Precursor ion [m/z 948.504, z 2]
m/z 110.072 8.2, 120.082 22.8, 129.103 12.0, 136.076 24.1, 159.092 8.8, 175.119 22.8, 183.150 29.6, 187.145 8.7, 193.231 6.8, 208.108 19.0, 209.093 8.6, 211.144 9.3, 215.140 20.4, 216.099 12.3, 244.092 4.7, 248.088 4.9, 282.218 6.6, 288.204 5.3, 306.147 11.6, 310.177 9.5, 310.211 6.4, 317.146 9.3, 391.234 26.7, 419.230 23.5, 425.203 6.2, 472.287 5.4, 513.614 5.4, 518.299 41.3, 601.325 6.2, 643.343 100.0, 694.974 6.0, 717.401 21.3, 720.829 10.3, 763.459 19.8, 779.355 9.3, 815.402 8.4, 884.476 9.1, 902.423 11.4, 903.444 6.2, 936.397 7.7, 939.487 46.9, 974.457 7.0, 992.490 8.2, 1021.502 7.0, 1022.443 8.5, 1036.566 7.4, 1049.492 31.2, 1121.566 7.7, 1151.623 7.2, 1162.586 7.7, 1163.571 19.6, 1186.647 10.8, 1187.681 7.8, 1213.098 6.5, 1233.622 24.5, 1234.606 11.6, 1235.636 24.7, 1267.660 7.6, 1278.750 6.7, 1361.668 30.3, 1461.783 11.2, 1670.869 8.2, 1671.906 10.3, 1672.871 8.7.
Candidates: {"QPPLVQAIFSGDPEEIR": 0.99}
Mods: none
Formula: C85H134N22O27
Source protein: Serine/threonine-protein phosphatase 6 regulatory ankyrin repeat subunit B (ANKRD44, Q8N8A2)
Protein's organism: Homo sapiens
Measured neutral mass: 1894.993 Da
Stretches of unproven order: P3-V5, G11-D12, P13-E15
Peaks accounted for:
mz,ion
175.119,y1
288.204,y2
643.343,y5
815.402,y7
902.423,y8
1049.492,y9
1162.586,y10
1233.622,y11
1361.668,y12
1670.869,y15
884.476,y16^2+
208.108,b2-H2O
209.093,b2-NH3
306.147,b3-NH3
419.230,b4-NH3
518.299,b5-NH3
717.401,b7-NH3
1235.636,b12-H2O
939.487,precursor-H2O^2+
183.150,internal PL-CO
211.144,internal PL
120.082,F immonium

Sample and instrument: Biological source: Homo sapiens. Spectra were acquired by HCD fragmentation.